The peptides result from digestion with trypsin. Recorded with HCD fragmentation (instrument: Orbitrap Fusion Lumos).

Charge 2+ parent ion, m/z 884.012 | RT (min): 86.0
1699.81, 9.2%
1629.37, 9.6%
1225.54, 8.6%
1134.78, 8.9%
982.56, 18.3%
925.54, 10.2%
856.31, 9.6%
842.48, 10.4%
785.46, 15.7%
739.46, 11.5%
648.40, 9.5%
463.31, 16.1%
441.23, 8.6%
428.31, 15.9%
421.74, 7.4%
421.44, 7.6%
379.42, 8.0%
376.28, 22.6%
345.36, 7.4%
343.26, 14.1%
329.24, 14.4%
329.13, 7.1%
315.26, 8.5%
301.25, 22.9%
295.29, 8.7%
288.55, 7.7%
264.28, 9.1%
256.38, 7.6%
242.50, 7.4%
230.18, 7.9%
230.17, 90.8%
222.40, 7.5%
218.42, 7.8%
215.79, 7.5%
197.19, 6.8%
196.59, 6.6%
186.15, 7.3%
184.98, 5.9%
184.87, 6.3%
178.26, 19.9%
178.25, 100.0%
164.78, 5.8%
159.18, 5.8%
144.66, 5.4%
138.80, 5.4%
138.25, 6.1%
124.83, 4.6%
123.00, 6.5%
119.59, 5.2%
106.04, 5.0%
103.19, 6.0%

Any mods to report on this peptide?
The answer is yes: a TMT 6/10/11-plex tag on the N-terminus and a TMT 6/10/11-plex tag on K11.

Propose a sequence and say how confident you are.
  (+229.16)-VVYGHGWYLSK(+229.16) (confidence 0.99)

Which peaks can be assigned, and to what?
230.17: intact tag | 301.25: a(1) | 376.28: y(1) | 982.56: y(6) | 463.31: y(2) | 428.31: b(2) | 785.46: b(5) | 329.24: b(1) | 739.46: y(4) | 842.48: b(6) | 925.54: y(5) | 648.40: b(4) | 421.74: b(6)^2

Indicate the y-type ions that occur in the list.
y1, y2, y4, y5 and y6.

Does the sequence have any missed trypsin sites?
No site was missed.

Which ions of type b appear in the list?
b1, b2, b4, b5 and b6.

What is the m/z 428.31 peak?
The peak at m/z 428.31 is b(2): the first 2 residues (VV), charge 1+.